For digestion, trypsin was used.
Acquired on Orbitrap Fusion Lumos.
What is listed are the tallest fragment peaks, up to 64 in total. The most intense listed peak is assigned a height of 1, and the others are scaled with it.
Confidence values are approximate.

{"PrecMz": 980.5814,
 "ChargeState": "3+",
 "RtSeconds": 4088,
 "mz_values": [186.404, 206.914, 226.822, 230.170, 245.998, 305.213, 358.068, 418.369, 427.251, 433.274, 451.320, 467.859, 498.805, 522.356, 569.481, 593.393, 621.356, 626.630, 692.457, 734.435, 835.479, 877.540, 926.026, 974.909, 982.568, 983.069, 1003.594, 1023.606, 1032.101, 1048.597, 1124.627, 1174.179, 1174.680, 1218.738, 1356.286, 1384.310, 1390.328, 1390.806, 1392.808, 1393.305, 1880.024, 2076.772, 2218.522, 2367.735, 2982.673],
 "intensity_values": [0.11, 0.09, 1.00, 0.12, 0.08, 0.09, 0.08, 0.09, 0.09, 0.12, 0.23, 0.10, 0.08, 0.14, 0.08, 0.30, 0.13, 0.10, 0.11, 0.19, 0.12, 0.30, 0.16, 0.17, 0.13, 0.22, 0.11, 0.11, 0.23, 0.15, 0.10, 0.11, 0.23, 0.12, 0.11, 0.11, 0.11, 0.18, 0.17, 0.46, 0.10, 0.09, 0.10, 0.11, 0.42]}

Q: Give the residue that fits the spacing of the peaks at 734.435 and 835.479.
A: A gap of 101.044 fits threonine (T), residue mass 101.048.

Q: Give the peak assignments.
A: 451.320 y1, 522.356 y2, 593.393 y3, 692.457 y4, 877.540 y6, 1218.738 y9, 1003.594 y14 2+, 433.274 b1, 621.356 b3, 734.435 b4, 835.479 b5, 1048.597 b7, 926.026 b12 2+, 982.568 b13 2+, 1032.101 b14 2+, 1174.179 b17 2+, 974.909 parent-NH3 3+, 305.213 whole tag, 983.069 b13 2+ M+1, 1174.680 b17 2+ M+1

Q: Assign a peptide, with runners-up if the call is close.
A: [+304.2071]-QTSLTVNGPSK[+304.2071]ELVGQVAAK[+304.2071]
How sure: 99%